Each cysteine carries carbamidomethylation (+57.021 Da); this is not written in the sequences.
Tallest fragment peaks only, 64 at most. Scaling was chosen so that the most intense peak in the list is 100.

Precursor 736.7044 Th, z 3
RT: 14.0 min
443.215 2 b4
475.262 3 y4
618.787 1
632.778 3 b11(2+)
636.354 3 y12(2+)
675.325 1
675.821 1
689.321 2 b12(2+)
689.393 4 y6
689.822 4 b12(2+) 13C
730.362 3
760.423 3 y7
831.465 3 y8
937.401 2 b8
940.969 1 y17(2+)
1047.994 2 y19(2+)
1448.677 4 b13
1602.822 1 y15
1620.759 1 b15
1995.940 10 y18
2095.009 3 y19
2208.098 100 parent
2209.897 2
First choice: IVDDYGHHPTEIAATLQTAR
Chance of being right: 99%
Modifications: none | Formula: C96H150N28O32 | Cleavages seen: 12 of 19

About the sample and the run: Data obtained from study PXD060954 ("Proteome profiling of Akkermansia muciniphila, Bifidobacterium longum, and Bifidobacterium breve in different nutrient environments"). The sample comes from Akkermansia muciniphila ATCC BAA-835. Sample conditions: strain: ATCC BAA-835; treatment: monoculture; medium: BHI base medium; material: cell pellet; time: 24 h. Digestion of the proteins employed trypsin. The spectra were recorded on timsTOF Pro.